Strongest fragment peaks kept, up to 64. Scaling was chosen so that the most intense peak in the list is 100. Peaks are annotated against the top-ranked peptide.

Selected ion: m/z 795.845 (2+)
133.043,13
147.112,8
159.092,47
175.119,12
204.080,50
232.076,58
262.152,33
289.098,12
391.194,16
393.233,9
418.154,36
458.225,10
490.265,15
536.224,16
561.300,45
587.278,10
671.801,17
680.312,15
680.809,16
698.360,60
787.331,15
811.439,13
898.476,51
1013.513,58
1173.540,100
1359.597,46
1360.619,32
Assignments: 133.04: a1, 159.09: immonium W, 175.12: y1, 204.08: a2, 232.08: b2, 262.15: y2, 391.19: y3, 418.15: b3, 490.27: y4, 561.30: y5, 587.28: y10^2+, 671.80: y11-17^2+, 680.31: y11^2+, 680.81: y11^2+ M+1, 698.36: y6, 787.33: precursor-17^2+, 811.44: y7, 898.48: y8, 1013.51: y9, 1173.54: y10, 1359.60: y11
Proposed sequence: C(+57.02)AWC(+57.02)DSLHAVESR (high)
Elemental formula: C65H99N21O22S2 | Matched intensity: 89% | Bonds covered: 11 of 12 | From protein: 7-carboxy-7-deazaguanine synthase (queE, Q57AT0) | Order not shown by the fragments: C1-A2

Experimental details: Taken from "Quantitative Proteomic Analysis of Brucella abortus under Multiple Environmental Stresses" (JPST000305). The biological material was derived from Brucella abortus. Conditions of this sample: strain: 104-M; material: cells. The protein sample was treated with trypsin for digestion. These spectra were measured on Q Exactive.